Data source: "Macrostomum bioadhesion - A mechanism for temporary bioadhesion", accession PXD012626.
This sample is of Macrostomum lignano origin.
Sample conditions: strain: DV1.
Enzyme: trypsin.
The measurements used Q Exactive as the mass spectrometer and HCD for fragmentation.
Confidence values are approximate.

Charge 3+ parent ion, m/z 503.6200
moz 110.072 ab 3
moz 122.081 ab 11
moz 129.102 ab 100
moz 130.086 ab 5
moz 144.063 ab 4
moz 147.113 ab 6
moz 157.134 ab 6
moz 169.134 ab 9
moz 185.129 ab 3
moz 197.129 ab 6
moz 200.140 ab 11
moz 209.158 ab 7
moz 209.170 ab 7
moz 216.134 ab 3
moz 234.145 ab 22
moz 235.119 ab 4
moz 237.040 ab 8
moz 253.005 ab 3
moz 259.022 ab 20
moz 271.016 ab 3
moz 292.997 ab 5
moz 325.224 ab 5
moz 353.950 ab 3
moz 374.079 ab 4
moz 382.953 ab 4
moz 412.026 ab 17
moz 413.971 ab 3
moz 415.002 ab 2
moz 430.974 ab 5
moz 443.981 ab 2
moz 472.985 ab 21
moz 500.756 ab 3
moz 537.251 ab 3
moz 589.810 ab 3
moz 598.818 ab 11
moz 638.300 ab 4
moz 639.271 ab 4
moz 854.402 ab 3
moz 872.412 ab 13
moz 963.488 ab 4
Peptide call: LAKPVKPHTTSDSK, almost certain, 99%
Chemical formula: C66H113N19O21
Monoisotopic mass: 1507.8358 Da
Precursor error: +1.5 ppm
Bond coverage: 8 of 13
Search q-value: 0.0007
Marked peaks: 129.102 (y1-H2O), 234.145 (y2), 872.412 (y8), 598.818 (y11²⁺), 157.134 (a2), 197.129 (b4-NH3²⁺), 147.113 (y1), 130.086 (y1-NH3), 325.224 (int(KPV)), 639.271 (int(PHTTSD)), 638.300 (y6), 110.072 (immonium H), 216.134 (y2-H2O), 854.402 (y8-H2O), 185.129 (b2), 500.756 (y9²⁺), 589.810 (y11-H2O²⁺), 537.251 (y5)